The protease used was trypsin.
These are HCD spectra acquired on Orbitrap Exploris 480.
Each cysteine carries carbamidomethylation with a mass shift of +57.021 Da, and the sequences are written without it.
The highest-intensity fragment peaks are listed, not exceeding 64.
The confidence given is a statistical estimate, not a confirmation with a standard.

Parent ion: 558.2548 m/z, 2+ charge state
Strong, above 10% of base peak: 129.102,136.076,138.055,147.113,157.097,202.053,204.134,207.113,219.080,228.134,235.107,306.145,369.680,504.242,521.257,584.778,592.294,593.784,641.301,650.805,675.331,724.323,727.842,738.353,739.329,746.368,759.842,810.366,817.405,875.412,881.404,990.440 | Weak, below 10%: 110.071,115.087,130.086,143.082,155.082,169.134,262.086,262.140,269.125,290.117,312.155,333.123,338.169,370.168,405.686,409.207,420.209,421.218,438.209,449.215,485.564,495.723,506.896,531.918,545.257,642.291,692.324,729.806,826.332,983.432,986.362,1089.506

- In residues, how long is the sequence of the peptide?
  Its length is 11 residues.

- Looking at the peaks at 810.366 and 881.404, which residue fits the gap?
  The gap equals 71.038 and corresponds to alanine (A), which has a residue mass of 71.037.

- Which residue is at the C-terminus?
  Lysine, i.e. K.

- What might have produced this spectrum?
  {"AYAAM(ox)ATSADK": 0.99}

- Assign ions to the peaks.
  y(1)-H2O: 129.102
y(1)-NH3: 130.086
imm. Y: 136.076
y(1): 147.113
a(2): 207.113
b(2): 235.107
y(2): 262.140
int AAM(ox): 290.117
b(3): 306.145
y(7)-CH4SO++: 338.169
y(7)++: 370.168
y(8)++: 405.686
y(4): 420.209
y(5): 521.257
y(6): 592.294
y(7)-CH4SO: 675.331
y(7): 739.329
y(8)-CH4SO: 746.368
y(8): 810.366
y(9)-CH4SO: 817.405
y(9): 881.404
Likely also present: GVAM(ox)NPVDHPHGGGEGK (3+), giving b(2) 157.097, y(2) 204.134, b(3) 228.134, y(6) 504.242, y(7) 641.301, y(8) 738.353, y(9) 875.412, y(10) 990.440, y(11) 1089.506